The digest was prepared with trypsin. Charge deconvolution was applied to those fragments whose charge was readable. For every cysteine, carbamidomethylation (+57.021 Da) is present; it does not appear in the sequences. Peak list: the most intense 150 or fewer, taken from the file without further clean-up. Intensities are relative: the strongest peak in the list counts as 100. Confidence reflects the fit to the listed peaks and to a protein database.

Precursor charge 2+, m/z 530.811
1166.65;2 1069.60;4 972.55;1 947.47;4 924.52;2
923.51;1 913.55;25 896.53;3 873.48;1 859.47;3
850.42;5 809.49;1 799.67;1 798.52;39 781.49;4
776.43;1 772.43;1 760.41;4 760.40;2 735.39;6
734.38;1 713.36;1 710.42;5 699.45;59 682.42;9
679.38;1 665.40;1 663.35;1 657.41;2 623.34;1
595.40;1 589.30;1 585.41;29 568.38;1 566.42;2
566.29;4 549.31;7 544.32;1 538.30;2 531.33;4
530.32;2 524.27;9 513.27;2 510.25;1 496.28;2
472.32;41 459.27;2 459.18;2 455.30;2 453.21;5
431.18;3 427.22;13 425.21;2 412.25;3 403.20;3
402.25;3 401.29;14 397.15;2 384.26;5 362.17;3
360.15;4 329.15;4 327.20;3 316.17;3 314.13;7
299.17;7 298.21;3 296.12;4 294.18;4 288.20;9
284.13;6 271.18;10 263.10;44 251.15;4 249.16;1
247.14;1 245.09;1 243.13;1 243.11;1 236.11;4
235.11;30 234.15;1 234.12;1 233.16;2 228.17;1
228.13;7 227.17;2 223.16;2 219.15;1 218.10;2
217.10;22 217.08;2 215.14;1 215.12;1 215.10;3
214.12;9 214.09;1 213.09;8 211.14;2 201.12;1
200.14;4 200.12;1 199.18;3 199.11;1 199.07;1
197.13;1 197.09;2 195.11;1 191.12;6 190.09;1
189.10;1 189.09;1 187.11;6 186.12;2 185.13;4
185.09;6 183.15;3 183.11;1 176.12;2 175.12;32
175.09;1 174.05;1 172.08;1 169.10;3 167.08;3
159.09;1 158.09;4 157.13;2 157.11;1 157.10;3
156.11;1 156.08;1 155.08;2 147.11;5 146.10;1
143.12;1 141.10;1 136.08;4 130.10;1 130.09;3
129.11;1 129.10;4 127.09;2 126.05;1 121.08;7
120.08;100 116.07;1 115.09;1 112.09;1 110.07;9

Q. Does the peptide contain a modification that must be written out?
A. No, none to report.

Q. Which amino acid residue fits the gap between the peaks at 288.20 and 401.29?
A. With a residue mass of 113.08, leucine or isoleucine (L/I) matches the gap of 113.09.

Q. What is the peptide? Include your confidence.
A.
- FDVNLALLR (confidence 99%)

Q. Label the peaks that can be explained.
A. 120.08 immonium F; 699.45 y6; 263.10 b2; 472.32 y4; 798.52 y7; 175.12 y1; 235.11 a2; 585.41 y5; 913.55 y8; 401.29 y3; 271.18 y2-17; 214.12 int. VN; 288.20 y2; 682.42 y6-17; 228.13 int. NL; 299.17 int. NLA; 121.08 immonium F M+1; 187.11 int. DV-28; 384.26 y3-17; 200.14 int. NL-28; 781.49 y7-17; 236.11 a2 M+1; 158.09 y1-17; 185.13 int. LA; 329.15 int. DVN; 412.25 int. NLAL; 362.17 b3; 896.53 y8-17; 298.21 int. LAL; 215.10 int. DV; 327.20 int. VNL; 199.18 int. LL-28; 455.30 y4-17; 186.12 int. VN-28; 227.17 int. LL; 157.13 int. LA-28; 176.12 y1 M+1; 459.18 b4-17; 157.11 y1-18; 112.09 immonium R-17; 568.38 y5-17; 215.12 int. VN M+1; 129.11 immonium R; 245.09 b2-18; 589.30 b5

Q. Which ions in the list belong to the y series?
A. y1, y2, y3, y4, y5, y6, y7 and y8.

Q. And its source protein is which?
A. Pseudouridylate synthase TRUB2, mitochondrial (LOC118262883, A0A9R0EFY3, Spodoptera frugiperda), residues 263 to 271 (other genes whose proteins hold it: 1).